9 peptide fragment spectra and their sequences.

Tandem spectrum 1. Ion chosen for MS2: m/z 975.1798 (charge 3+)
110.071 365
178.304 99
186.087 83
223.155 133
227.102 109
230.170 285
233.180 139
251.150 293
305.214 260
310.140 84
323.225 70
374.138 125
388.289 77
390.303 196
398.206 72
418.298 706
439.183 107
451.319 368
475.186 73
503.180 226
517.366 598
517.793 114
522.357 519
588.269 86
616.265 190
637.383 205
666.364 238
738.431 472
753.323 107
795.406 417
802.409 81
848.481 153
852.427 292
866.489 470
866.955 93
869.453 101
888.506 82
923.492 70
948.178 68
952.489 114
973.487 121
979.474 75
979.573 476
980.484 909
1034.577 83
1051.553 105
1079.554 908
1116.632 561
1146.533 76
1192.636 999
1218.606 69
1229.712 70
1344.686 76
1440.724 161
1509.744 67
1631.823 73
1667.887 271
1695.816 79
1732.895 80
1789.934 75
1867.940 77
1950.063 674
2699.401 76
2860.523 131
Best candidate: [+304.2071]-LVC[+45.9877]EGQVLPEM[+15.9949]EIHLQTDAK[+304.2071] (prob. 90%)
Ions assigned: 451.32 is y1, 522.36 is y2, 637.38 is y3, 738.43 is y4, 866.49 is y5, 979.57 is y6, 1116.63 is y7, 1229.71 is y8, 418.30 is b1, 517.37 is b2, 666.36 is b3, 795.41 is b4, 852.43 is b5, 980.48 is b6, 1079.55 is b7, 1192.64 is b8, 848.48 is y5-H2O, 1667.89 is y12-CH4SO, 390.30 is a1, 952.49 is a6, 1051.55 is a7, 186.09 is GQ internal, 223.16 is IH-CO internal, 227.10 is PE internal, 251.15 is IH internal, 374.14 is PEM[+15.9949] internal, 503.18 is PEM[+15.9949]E internal, 616.27 is PEM[+15.9949]EI internal, 753.32 is PEM[+15.9949]EIH internal, 110.07 is immonium H, 305.21 is cleaved tag

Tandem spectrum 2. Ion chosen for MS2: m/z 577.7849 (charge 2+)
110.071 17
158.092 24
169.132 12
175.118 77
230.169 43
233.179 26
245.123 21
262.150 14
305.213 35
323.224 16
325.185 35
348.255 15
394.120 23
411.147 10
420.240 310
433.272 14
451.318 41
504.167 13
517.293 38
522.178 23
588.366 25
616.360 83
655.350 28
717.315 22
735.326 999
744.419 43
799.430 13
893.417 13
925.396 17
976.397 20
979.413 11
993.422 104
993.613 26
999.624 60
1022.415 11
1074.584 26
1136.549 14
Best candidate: [+304.2071]-DPVQC[+45.9877]SR (prob. 90%)
Ions assigned: 175.12 is y1, 262.15 is y2, 411.15 is y3, 735.33 is y6, 420.24 is b1, 517.29 is b2, 616.36 is b3, 744.42 is b4, 893.42 is b5, 158.09 is y1-NH3, 245.12 is y2-NH3, 394.12 is y3-NH3, 522.18 is y4-NH3, 717.32 is y6-H2O, 588.37 is a3, 325.19 is PVQ internal, 305.21 is cleaved tag

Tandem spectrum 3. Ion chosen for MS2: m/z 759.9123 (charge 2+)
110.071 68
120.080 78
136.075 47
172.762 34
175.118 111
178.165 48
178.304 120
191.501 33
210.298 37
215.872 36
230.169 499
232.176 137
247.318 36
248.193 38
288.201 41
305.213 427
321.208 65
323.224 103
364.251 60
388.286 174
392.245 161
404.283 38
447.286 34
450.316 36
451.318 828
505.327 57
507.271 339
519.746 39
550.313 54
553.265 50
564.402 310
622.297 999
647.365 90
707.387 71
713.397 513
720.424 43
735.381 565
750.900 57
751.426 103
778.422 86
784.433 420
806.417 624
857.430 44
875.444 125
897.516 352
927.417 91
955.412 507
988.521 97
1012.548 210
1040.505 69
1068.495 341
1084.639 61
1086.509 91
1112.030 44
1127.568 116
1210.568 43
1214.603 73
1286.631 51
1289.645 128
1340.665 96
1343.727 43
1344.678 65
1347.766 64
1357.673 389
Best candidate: [+304.2071]-SDDLAC[+45.9877]LK[+304.2071] (prob. 90%)
Ions assigned: 451.32 is y1, 564.40 is y2, 713.40 is y3, 784.43 is y4, 897.52 is y5, 1012.55 is y6, 1127.57 is y7, 392.25 is b1, 507.27 is b2, 622.30 is b3, 735.38 is b4, 806.42 is b5, 955.41 is b6, 1068.50 is b7, 364.25 is a1, 707.39 is a4, 778.42 is a5, 927.42 is a6, 1040.51 is a7, 750.90 is prec-H2O++, 305.21 is cleaved tag

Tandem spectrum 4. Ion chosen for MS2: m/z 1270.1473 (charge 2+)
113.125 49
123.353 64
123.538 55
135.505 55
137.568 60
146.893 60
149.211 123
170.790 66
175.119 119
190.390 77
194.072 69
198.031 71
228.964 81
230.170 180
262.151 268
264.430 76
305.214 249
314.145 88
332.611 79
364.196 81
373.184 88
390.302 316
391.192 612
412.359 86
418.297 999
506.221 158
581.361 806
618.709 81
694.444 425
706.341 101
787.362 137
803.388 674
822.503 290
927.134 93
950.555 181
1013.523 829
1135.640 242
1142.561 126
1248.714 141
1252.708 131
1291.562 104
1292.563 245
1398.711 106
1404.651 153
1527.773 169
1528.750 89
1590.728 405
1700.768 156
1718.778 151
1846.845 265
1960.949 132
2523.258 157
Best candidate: [+304.2071]-LYLQQGQLC[+45.9877]EPLPSLDESR (prob. 90%)
Ions assigned: 175.12 is y1, 262.15 is y2, 391.19 is y3, 506.22 is y4, 706.34 is y6, 803.39 is y7, 1013.52 is y9, 1142.56 is y10, 1291.56 is y11, 1404.65 is y12, 418.30 is b1, 581.36 is b2, 694.44 is b3, 822.50 is b4, 950.56 is b5, 1135.64 is b7, 1248.71 is b8, 373.18 is y3-H2O, 1700.77 is y15-NH3, 390.30 is a1, 314.15 is QQG internal, 305.21 is cleaved tag

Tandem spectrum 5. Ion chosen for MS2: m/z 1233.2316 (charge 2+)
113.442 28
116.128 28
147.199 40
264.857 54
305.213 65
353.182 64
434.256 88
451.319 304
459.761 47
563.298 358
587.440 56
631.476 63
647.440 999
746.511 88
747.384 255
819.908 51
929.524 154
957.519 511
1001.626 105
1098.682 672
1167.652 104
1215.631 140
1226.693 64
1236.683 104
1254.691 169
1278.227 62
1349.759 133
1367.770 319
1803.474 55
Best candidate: [TMTpro]-EEPSPLPLSLPPASVPVK[TMTpro] (prob. 99%)
PTMs: a TMTpro tag on the N-terminus and a TMTpro tag on K18
Ions assigned: 451.32 is y1, 647.44 is y3, 746.51 is y4, 1001.63 is y7, 1098.68 is y8, 434.26 is b1, 563.30 is b2, 747.38 is b4, 957.52 is b6, 1167.65 is b8, 1254.69 is b9, 1367.77 is b10, 1236.68 is b9-H2O, 1349.76 is b10-H2O, 929.52 is a6, 1226.69 is a9, 353.18 is PPAS internal, 305.21 is cleaved tag

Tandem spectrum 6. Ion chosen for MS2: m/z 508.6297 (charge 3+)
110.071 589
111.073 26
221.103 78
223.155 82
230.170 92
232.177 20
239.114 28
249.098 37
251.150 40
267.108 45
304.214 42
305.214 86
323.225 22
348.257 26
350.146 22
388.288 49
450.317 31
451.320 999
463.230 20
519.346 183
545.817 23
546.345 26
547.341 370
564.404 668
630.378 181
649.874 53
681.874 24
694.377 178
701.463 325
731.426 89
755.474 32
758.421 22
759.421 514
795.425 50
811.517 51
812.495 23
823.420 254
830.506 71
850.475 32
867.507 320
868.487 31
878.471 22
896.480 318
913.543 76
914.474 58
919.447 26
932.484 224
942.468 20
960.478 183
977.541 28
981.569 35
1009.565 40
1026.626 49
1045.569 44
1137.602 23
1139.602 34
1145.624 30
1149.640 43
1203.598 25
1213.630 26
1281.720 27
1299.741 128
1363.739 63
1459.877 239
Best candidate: [TMTpro]-EIM[Oxidation]EHIK[TMTpro] (prob. 90%) / [TMTpro]-ELM[Oxidation]EHLK[TMTpro] (prob. 5%)
PTMs: a TMTpro tag on the N-terminus, oxidation on M3 and a TMTpro tag on K7
Ions assigned for the leading candidate: 451.32 is y1, 564.40 is y2, 701.46 is y3, 830.51 is y4, 977.54 is y5, 545.82 is y6++, 547.34 is b2, 694.38 is b3, 823.42 is b4, 960.48 is b5, 812.50 is y4-H2O, 913.54 is y5-CH4SO, 1026.63 is y6-CH4SO, 630.38 is b3-CH4SO, 759.42 is b4-CH4SO, 896.48 is b5-CH4SO, 942.47 is b5-H2O, 1009.57 is b6-CH4SO, 519.35 is a2, 795.43 is a4, 932.48 is a5, 223.16 is HI-CO internal, 239.11 is EH-CO internal, 249.10 is EH-H2O internal, 251.15 is HI internal, 267.11 is EH internal, 110.07 is immonium H, 305.21 is cleaved tag, 111.07 is immonium H 13C

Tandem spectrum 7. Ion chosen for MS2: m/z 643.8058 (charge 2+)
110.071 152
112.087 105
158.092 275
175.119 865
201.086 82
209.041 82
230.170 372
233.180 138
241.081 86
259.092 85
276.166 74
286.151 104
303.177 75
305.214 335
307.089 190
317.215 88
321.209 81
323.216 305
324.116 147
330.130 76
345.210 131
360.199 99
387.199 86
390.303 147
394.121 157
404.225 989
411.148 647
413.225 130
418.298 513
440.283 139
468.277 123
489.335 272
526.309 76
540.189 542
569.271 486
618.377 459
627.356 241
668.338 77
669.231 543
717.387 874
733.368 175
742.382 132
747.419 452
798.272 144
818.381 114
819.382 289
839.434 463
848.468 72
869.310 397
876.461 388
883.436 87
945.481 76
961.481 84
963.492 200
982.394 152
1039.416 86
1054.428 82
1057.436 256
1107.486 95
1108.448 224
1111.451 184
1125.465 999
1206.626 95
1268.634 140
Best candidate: [+304.2071]-LAEEESC[+45.9877]R (prob. 90%)
Ions assigned: 175.12 is y1, 324.12 is y2, 411.15 is y3, 540.19 is y4, 669.23 is y5, 798.27 is y6, 869.31 is y7, 418.30 is b1, 489.34 is b2, 618.38 is b3, 747.42 is b4, 876.46 is b5, 963.49 is b6, 158.09 is y1-NH3, 307.09 is y2-NH3, 394.12 is y3-NH3, 945.48 is b6-H2O, 390.30 is a1, 848.47 is a5, 201.09 is AE internal, 241.08 is EE-H2O internal, 259.09 is EE internal, 330.13 is AEE internal, 112.09 is immonium R-NH3, 305.21 is cleaved tag

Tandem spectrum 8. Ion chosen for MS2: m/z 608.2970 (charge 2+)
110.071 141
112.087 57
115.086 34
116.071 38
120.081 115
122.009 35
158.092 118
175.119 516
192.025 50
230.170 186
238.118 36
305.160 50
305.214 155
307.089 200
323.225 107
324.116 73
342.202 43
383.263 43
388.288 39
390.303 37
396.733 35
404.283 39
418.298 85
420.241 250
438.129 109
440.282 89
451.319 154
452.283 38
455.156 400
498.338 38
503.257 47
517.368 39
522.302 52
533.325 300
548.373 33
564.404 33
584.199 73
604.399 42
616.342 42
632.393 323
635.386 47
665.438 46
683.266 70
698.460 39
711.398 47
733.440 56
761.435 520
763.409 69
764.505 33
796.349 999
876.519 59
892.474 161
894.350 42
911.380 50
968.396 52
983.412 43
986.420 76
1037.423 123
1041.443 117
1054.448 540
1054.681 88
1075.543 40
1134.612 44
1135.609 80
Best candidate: [+304.2071]-DLVEMC[+45.9877]R (prob. 90%)
Ions assigned: 175.12 is y1, 324.12 is y2, 455.16 is y3, 584.20 is y4, 683.27 is y5, 796.35 is y6, 420.24 is b1, 533.33 is b2, 632.39 is b3, 761.44 is b4, 892.47 is b5, 158.09 is y1-NH3, 307.09 is y2-NH3, 438.13 is y3-NH3, 604.40 is a3, 733.44 is a4, 342.20 is LVE internal, 112.09 is immonium R-NH3, 305.21 is cleaved tag

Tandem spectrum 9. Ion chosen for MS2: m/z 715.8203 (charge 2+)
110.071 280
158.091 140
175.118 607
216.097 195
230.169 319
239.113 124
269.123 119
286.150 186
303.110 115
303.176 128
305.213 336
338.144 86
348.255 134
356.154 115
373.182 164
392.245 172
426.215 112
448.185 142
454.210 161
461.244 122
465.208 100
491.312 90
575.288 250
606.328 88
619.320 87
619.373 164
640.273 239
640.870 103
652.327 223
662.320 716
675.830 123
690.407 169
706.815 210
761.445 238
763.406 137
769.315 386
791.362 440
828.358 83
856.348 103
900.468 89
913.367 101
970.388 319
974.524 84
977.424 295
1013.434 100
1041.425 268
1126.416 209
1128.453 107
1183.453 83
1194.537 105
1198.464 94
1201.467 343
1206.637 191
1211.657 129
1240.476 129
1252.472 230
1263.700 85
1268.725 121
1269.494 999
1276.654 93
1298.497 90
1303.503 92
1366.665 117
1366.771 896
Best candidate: [+304.2071]-C[+45.9877]GEESGGASQR (prob. 90%)
Ions assigned: 175.12 is y1, 303.18 is y2, 461.24 is y4, 575.29 is y6, 662.32 is y7, 791.36 is y8, 977.42 is y10, 454.21 is b1, 640.27 is b3, 769.32 is b4, 856.35 is b5, 913.37 is b6, 970.39 is b7, 1041.43 is b8, 1128.45 is b9, 158.09 is y1-NH3, 286.15 is y2-NH3, 373.18 is y3-NH3, 426.22 is a1, 828.36 is a5, 1013.43 is a8, 706.82 is prec-H2O++, 216.10 is GAS internal, 305.21 is cleaved tag

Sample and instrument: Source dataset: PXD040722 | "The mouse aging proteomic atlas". Sample species: Mus musculus. Digest: trypsin. Instrument of acquisition: Orbitrap Fusion Lumos.